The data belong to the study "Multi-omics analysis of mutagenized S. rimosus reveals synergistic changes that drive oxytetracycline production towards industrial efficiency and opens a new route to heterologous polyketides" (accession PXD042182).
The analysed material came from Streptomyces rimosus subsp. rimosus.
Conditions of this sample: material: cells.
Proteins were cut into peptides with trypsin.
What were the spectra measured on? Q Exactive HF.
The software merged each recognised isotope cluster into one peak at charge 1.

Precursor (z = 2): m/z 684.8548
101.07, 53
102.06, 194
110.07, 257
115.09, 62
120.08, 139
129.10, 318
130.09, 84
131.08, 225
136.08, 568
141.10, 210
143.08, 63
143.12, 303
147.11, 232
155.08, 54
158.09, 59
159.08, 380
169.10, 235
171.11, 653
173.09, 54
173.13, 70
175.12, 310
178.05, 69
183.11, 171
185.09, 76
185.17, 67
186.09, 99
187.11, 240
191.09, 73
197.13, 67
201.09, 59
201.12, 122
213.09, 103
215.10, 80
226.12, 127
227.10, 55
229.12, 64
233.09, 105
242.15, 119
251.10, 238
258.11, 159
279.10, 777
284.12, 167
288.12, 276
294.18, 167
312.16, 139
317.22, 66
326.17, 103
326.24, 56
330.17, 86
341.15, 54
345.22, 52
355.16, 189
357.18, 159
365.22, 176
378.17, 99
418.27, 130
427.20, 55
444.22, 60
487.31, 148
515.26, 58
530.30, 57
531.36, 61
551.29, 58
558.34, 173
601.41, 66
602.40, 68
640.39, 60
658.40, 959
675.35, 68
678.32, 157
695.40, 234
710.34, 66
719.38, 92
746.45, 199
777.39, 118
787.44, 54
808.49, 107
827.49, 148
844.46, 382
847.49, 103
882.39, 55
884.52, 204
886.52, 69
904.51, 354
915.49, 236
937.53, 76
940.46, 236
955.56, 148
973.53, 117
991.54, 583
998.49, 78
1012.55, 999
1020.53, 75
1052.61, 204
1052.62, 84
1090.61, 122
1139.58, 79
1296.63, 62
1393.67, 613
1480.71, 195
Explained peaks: y1 (147.11), y3 (317.22), y4 (418.27), y5 (531.36), y8 (746.45), y9 (847.49), y10 (904.51), y11 (991.54), y12 (1090.61), b2 (279.10), b3 (378.17), y1-18 (129.10), y1-17 (130.09), y11-18 (973.53), a2 (251.10), immonium Y (136.08)
First choice: YDVSGTGSALTAVK
How sure: confident, 99%
Molecular formula: C59H97N15O22; Calculated mass: 1367.6933 Da; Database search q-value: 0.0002; Protein: LTD domain-containing protein (SRIMR7_37320, A0ABY3ZCB5); Protein positions: 276-289; Taxon: Streptomyces rimosus; Neutral mass: 1367.695 Da